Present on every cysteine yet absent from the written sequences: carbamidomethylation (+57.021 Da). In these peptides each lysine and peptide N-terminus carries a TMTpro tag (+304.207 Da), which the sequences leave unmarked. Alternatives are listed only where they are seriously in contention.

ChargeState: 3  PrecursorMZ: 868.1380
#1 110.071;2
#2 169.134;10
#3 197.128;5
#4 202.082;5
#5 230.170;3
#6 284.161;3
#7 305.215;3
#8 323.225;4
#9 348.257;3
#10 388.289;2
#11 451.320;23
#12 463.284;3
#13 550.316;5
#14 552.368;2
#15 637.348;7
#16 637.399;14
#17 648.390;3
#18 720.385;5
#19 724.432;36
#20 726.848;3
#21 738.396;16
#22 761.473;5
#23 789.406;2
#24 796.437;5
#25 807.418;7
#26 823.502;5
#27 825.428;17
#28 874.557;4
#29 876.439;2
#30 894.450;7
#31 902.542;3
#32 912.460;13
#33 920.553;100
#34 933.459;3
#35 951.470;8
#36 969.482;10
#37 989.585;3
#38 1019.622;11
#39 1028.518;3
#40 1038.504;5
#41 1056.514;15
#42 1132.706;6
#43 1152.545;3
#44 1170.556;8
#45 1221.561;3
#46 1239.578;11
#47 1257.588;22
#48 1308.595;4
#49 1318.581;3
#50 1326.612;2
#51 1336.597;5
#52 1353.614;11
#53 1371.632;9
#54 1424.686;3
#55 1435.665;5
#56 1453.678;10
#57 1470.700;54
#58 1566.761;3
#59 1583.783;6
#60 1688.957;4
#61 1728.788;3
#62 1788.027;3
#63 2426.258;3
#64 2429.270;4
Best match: SASSTSSGSNSNVLVPVSWK - 0.99
PTMs: only the fixed ones
Formula: C100[13C]14H186N26[15N]4O38
Theoretical neutral mass: 2601.3895 Da
Matched intensity: 85%
Backbone bonds with an ion: 18 of 19
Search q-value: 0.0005
Order taken from the database: S1-A2
Identified fragments:
451.320 → y1
637.399 → y2
724.432 → y3
823.502 → y4
920.553 → y5
1019.622 → y6
1132.706 → y7
463.284 → b2
550.316 → b3
637.348 → b4
738.396 → b5
825.428 → b6
912.460 → b7
969.482 → b8
1056.514 → b9
1170.556 → b10
1257.588 → b11
1371.632 → b12
1470.700 → b13
1583.783 → b14
902.542 → y5-H2O
720.385 → b5-H2O
807.418 → b6-H2O
894.450 → b7-H2O
951.470 → b8-H2O
1038.504 → b9-H2O
1152.545 → b10-H2O
1239.578 → b11-H2O
1353.614 → b12-H2O
1453.678 → b13-NH3
1566.761 → b14-NH3
1028.518 → a9
169.134 → VP-CO internal
197.128 → VP internal
202.082 → SN internal
284.161 → PVS internal
305.215 → intact tag

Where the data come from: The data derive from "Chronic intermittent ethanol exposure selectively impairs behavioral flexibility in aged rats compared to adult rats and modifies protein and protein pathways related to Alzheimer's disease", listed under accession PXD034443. Sample organism: Rattus norvegicus. Experimental condition: material: hippocampus; time: aged (70 weeks old at start); tmt mix: ethanol gavage and water gavage rats; fraction: 13. Proteolysis: trypsin. MS used: Q Exactive HF.